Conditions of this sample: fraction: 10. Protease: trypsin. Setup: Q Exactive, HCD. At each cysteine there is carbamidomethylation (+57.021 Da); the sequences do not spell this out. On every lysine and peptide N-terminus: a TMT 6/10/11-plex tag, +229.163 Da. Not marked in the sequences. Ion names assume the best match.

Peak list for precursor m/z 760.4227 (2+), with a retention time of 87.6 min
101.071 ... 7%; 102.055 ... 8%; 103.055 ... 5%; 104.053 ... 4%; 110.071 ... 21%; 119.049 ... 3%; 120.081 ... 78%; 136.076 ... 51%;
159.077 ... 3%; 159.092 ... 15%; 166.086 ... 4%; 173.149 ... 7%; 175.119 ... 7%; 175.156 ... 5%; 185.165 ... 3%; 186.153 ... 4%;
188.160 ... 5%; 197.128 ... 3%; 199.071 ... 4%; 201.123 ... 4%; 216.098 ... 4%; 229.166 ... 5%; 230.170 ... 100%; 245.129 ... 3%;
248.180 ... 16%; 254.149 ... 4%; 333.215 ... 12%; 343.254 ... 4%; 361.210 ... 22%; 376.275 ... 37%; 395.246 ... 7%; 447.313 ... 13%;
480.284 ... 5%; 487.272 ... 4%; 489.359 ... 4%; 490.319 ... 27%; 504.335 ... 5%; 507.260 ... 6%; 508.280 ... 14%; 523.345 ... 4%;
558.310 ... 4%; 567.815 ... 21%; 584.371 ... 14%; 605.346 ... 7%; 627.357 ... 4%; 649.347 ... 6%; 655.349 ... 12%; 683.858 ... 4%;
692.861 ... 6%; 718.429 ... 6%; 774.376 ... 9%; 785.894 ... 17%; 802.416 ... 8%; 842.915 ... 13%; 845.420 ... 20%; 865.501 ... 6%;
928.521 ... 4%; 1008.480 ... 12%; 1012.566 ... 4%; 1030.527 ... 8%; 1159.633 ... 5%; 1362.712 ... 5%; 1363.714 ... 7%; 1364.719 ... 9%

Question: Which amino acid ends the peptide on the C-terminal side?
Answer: That is lysine (K).

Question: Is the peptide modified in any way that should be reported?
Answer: No, none.

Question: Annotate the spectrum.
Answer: 376.275: y1+ | 490.319: y2+ | 605.346: y3+ | 718.429: y4+ | 865.501: y5+ | 1012.566: y6+ | 1159.633: y7+ | 361.210: b1+ | 508.280: b2+ | 655.349: b3+ | 802.416: b4+ | 1030.527: b6+ | 333.215: a1+ | 480.284: a2+ | 627.357: a3+ | 104.053: imm(M) | 120.081: imm(F) | 230.170: cleaved tag

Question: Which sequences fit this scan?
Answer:
- MFFFLDNK: 99%

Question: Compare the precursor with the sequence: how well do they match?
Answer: We calculate m/z 760.4228, so the error is -0.1 ppm.

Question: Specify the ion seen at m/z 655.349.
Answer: The peak at m/z 655.349 is the ion b3+, which here means the first 3 residues (MFF), charge 1+.

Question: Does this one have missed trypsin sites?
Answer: No missed cleavages.

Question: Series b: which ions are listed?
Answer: b1, b2, b3, b4 and b6.